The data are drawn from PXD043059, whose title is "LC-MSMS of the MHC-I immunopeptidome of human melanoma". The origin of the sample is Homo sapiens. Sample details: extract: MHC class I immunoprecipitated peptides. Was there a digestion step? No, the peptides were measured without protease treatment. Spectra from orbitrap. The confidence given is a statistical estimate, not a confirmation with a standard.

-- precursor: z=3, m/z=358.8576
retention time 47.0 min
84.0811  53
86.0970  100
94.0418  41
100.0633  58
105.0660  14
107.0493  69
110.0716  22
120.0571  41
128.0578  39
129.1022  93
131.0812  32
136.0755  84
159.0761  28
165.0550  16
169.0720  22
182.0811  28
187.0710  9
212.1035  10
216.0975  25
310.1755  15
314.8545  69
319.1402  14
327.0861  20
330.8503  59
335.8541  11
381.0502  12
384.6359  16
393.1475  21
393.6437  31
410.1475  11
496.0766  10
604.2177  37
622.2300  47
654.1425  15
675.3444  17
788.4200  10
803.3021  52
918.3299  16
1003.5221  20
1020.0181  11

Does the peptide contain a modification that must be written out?
None.

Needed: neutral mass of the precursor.
A neutral mass of 1073.551 Da follows from (m/z − 1.00728) × 3.

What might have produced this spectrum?
#1 ASQLKLDHY (near certain)

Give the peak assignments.
Imm-K-17 84.08, Imm-L/I 86.10, Imm-H 110.07, a2 131.08, Imm-Y 136.08, b2 159.08, y1 182.08, y2 319.14, y5 675.34, y8 1003.52

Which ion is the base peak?
m/z 86.0970 is labelled Imm-L/I, which refers to the immonium ion of leucine or isoleucine.

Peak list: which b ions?
b2.